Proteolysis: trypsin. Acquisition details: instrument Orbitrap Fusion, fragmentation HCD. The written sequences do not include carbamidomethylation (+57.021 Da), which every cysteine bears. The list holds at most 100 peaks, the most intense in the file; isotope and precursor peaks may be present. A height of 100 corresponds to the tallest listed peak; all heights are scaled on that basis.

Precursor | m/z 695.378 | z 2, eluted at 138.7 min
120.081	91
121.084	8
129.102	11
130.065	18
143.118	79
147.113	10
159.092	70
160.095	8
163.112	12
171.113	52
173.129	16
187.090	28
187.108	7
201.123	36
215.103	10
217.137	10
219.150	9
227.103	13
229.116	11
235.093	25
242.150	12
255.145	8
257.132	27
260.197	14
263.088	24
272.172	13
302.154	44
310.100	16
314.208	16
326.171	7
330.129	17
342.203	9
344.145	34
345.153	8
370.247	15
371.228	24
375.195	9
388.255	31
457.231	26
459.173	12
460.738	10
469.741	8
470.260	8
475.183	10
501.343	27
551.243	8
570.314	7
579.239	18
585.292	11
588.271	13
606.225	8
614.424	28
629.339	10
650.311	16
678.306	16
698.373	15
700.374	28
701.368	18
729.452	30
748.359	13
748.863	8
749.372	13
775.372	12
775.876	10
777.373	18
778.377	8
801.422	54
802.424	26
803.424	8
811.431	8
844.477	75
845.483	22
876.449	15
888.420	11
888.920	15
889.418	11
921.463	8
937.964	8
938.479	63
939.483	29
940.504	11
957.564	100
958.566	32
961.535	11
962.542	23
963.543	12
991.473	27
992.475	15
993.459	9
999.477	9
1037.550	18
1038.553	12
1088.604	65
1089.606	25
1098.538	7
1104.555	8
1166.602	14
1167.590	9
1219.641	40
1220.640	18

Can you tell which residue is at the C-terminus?
K, that is, lysine.

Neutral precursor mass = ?
(m/z − 1.00728) × 2 = 1388.741 Da.

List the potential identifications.
AVMMLDDLLQLK - 99%

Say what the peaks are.
129.102: y1-H2O+ | 143.118: a2+ | 147.113: y1+ | 171.113: b2+ | 260.197: y2+ | 302.154: b3+ | 342.203: internal DLL | 344.145: internal LDD | 370.247: y3-H2O+ | 371.228: y3-NH3+ | 388.255: y3+ | 457.231: internal LDDL | 470.260: internal DLLQ | 475.183: internal MLDD | 501.343: y4+ | 614.424: y5+ | 729.452: y6+ | 844.477: y7+ | 845.483: y7+ 13C | 957.564: y8+ | 958.566: y8+ 13C | 1088.604: y9+ | 1089.606: y9+ 13C | 1219.641: y10+ | 1220.640: y10+ 13C

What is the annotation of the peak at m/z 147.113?
The signal at m/z 147.113 corresponds to y1+, namely the last residue (K), charge 1+.

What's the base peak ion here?
The ion observed at m/z 957.564 is y8+. It represents the last 8 residues (LDDLLQLK), charge 1+.

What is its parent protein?
T-complex protein 1 subunit eta (CCT7, Q99832), residues 182 to 193.